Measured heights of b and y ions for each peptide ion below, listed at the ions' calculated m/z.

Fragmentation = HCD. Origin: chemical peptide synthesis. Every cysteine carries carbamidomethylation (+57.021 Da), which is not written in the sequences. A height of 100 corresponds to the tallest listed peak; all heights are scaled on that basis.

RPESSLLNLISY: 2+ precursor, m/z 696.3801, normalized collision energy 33
182.081[30.5] y1
254.161[1.5] b2
269.113[43.2] y2
335.680[1.8] b6++
382.197[3.2] y3
383.204[2.0] b3
392.222[10.0] b7++
449.243[33.7] b8++
470.236[1.2] b4
505.785[29.5] b9++
557.268[3.6] b5
562.327[1.3] b10++
605.843[4.0] b11++
670.352[32.8] b6
783.436[38.5] b7
897.479[100.0] b8
1010.563[77.2] b9
1123.647[24.3] b10
1210.679[3.4] b11

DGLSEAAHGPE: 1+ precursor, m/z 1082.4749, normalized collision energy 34
173.056[3.0] b2
245.113[13.6] y2
302.135[17.1] y3
373.172[4.1] b4
439.194[100.0] y4
510.231[22.0] y5
573.251[17.3] b6
581.268[13.3] y6
644.289[16.6] b7
710.310[5.4] y7
781.348[47.2] b8
797.342[6.6] y8
838.369[42.2] b9
967.448[12.5] y10

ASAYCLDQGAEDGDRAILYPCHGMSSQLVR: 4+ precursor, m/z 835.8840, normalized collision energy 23
159.076[13.8] b2
175.119[10.2] y1
230.114[21.8] b3
393.177[31.0] b4
507.761[5.6] y9++
553.208[17.4] b5
636.303[34.2] y11++
666.292[13.5] b6
687.344[11.2] y18+++
689.394[2.8] y6
717.834[9.5] y12++
725.686[6.8] y19+++
768.700[14.9] y20+++
774.377[17.6] y13++
781.319[8.6] b7
792.379[21.9] y21+++
811.386[61.1] y22+++
854.073[34.7] y23+++
877.456[14.7] y8
892.415[86.5] y24+++
909.377[5.6] b8
930.110[65.0] y25+++
983.453[100.0] y26+++
1037.807[24.8] y27+++
1061.487[9.0] y28+++
1216.576[5.3] y22++
1271.598[7.8] y11

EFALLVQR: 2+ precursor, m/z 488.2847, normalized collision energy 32
175.119[23.4] y1
277.118[15.8] b2
303.178[17.9] y2
314.711[2.5] y5++
348.155[11.0] b3
402.246[64.4] y3
461.239[1.9] b4
515.330[100.0] y4
628.414[46.1] y5
699.451[68.6] y6
846.520[2.6] y7

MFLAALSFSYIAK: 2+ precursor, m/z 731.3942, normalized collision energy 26
147.113[5.3] y1
218.150[14.8] y2
279.116[85.4] b2
331.234[5.3] y3
392.200[46.8] b3
463.237[19.8] b4
494.297[5.8] y4
500.279[3.2] y9++
534.274[24.6] b5
581.329[12.3] y5
592.340[5.9] y11++
647.359[14.4] b6
665.874[1.9] y12++
728.398[53.3] y6
734.391[8.2] b7
815.430[100.0] y7
928.514[53.0] y8
999.551[68.2] y9
1070.588[66.8] y10
1183.672[50.2] y11
1244.638[1.9] b11
1330.741[4.8] y12

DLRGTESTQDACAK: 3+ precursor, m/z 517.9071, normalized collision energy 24
147.113[6.6] y1
218.150[4.5] y2
229.118[1.8] b2
336.669[13.4] b6++
346.655[14.5] y6++
378.181[7.5] y3
380.185[9.2] b7++
385.219[1.2] b3
397.179[14.6] y7++
430.709[4.4] b8++
440.695[6.1] y8++
449.218[24.2] y4
494.738[5.6] b9++
552.252[4.3] b10++
564.245[100.0] y5
662.302[15.4] y12++
672.331[60.1] b6
692.303[68.9] y6
759.363[34.5] b7
793.351[13.2] y7
860.411[20.0] b8
880.383[7.8] y8

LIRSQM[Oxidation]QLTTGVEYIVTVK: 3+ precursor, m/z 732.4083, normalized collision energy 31
147.113[44.1] y1
227.175[13.2] b2
246.181[15.6] y2
347.229[43.8] y3
373.205[37.6] b6++
383.277[19.1] b3
437.234[83.1] b7++
446.297[47.7] y4
493.776[42.4] b8++
544.300[29.7] b9++
554.816[6.4] y10++
559.381[28.6] y5
598.367[33.6] b5
605.340[9.0] y11++
623.335[8.1] b11++
722.445[47.7] y6
737.390[8.0] b13++
745.403[56.2] b6
851.487[89.0] y7
863.458[14.6] y15++
873.461[99.5] b7
875.464[5.9] b15++
950.556[31.6] y8
975.522[7.1] b17++
986.545[50.7] b8
1007.577[100.0] y9
1087.593[23.3] b9
1108.625[67.0] y10
1188.641[9.0] b10
1209.672[76.2] y11
1245.662[13.0] b11

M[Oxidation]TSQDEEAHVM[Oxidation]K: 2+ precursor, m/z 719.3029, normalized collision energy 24
147.113[9.6] y1
249.090[100.0] b2
294.148[49.2] y2
393.217[44.8] y3
464.181[16.3] b4
530.276[39.7] y4
579.208[19.2] b5
595.261[76.4] y10++
601.313[16.8] y5
646.250[14.1] b11++
730.355[19.1] y6
859.398[41.8] y7
974.425[46.4] y8
1045.389[31.2] b9
1102.483[54.0] y9
1144.458[19.3] b10
1189.515[85.8] y10
1291.493[15.4] b11

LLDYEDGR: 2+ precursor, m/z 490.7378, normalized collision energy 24
175.119[0.6] y1
227.175[24.8] b2
232.140[6.0] y2
320.140[0.7] y5++
342.202[9.0] b3
347.167[3.0] y3
377.654[0.5] y6++
434.196[3.4] y7++
476.210[7.5] y4
505.266[0.4] b4
634.308[0.5] b5
639.273[17.9] y5
754.300[100.0] y6
867.384[14.1] y7

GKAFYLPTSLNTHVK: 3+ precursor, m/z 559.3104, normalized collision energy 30
147.113[42.5] y1
186.124[52.6] b2
246.181[13.7] y2
257.161[10.1] b3
340.692[6.7] b6++
383.240[8.8] y3
399.727[12.9] y7++
404.229[19.0] b4
484.288[22.2] y4
498.777[95.1] y9++
555.319[14.2] y10++
567.293[62.3] b5
598.331[62.8] y5
680.377[100.0] b6
711.415[33.0] y6
798.447[87.4] y7
899.495[52.9] y8
996.547[91.1] y9

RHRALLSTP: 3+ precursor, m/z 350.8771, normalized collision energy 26
116.071[100.0] y1
317.698[9.1] b5++
374.240[22.8] b6++
417.756[31.7] b7++
450.268[7.6] b3
468.280[31.2] b8++